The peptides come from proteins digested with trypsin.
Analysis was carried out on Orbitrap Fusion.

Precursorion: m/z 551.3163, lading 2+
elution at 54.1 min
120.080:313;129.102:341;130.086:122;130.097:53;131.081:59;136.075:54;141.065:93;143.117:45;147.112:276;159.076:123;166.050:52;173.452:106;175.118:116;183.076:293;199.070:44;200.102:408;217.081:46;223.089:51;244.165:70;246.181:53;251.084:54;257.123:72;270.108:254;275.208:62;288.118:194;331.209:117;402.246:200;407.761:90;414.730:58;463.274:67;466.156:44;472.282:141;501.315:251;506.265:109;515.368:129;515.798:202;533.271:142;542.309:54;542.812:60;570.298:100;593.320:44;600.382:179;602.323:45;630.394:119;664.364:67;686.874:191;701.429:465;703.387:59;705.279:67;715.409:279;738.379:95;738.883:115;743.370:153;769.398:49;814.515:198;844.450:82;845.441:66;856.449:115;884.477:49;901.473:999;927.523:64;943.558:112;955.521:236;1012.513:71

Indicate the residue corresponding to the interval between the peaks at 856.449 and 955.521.
With a residue mass of 99.068, valine (V) matches the gap of 99.072.

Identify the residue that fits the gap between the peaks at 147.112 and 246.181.
It works out to 99.069, which fits valine (V) (residue mass 99.068).

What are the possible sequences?
ASEIADRLVK, 0.99

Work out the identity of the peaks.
[(147.112, "y1"), (246.181, "y2"), (515.368, "y4"), (630.394, "y5"), (701.429, "y6"), (814.515, "y7"), (407.761, "y7++"), (943.558, "y8"), (472.282, "y8++"), (515.798, "y9++"), (159.076, "b2"), (288.118, "b3"), (743.370, "b7"), (856.449, "b8"), (955.521, "b9"), (129.102, "y1-H2O"), (130.086, "y1-NH3"), (463.274, "y8-H2O++"), (141.065, "b2-H2O"), (270.108, "b3-H2O"), (131.081, "a2"), (927.523, "a9"), (542.309, "precursor-H2O++"), (542.812, "precursor-H2O++ isotope")]